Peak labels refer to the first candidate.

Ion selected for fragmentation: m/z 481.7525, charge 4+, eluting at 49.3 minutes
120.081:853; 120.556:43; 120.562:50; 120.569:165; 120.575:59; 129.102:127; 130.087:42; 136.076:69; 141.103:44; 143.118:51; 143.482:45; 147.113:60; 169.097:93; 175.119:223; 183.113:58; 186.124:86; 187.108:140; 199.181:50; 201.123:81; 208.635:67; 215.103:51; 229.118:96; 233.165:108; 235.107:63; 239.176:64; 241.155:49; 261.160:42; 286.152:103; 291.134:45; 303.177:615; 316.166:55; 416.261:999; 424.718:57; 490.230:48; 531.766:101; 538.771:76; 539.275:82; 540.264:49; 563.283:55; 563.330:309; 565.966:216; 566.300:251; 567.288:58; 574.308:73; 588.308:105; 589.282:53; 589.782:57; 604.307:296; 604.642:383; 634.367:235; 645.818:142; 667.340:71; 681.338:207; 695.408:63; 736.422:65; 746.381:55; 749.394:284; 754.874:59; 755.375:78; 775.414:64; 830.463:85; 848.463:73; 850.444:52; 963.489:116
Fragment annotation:
mz,ion
175.119,y1 +R
303.177,y2 +Q
416.261,y3 +L
208.635,y3(2+)
563.330,y4 +F
634.367,y5 +A
749.394,y6 +D
848.463,y7 +V
963.489,y8 +D
565.966,y14(3+)
604.307,y15(3+) +D
229.118,b2 +ID
746.381,b6
538.771,b9(2+) +SKD
588.308,b10(2+) +V
645.818,b11(2+) +D
681.338,b12(2+) +A
754.874,b13(2+) +F
286.152,y2-17
201.123,a2
187.108,internal DV-28
215.103,internal DV
233.165,internal FL-28
261.160,internal FL
120.081,immonium F
539.275,b9(2+) isotope
566.300,y14(3+) isotope
604.642,y15(3+) isotope
755.375,b13(2+) isotope
Peptide call: IDFK[Carbamidomethyl]ANSKDVDAFLQR [0.45]; [Carbamidomethyl]-IDFKANSKDVDAFLQR [0.15]; IDFKANSK[Carbamidomethyl]DVDAFLQR [0.05]
Neutral mass: 1922.981 Da

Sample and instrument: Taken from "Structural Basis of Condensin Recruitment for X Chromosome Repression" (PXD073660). The sample was taken from Caenorhabditis elegans. Conditions of this sample: treatment: BS3 cross-linking; dose: 0.5 mM BS3; extract: in-gel trypsin digest of cross-linked bands. The enzyme used for digestion was trypsin. The peptides were measured on Orbitrap Ascend.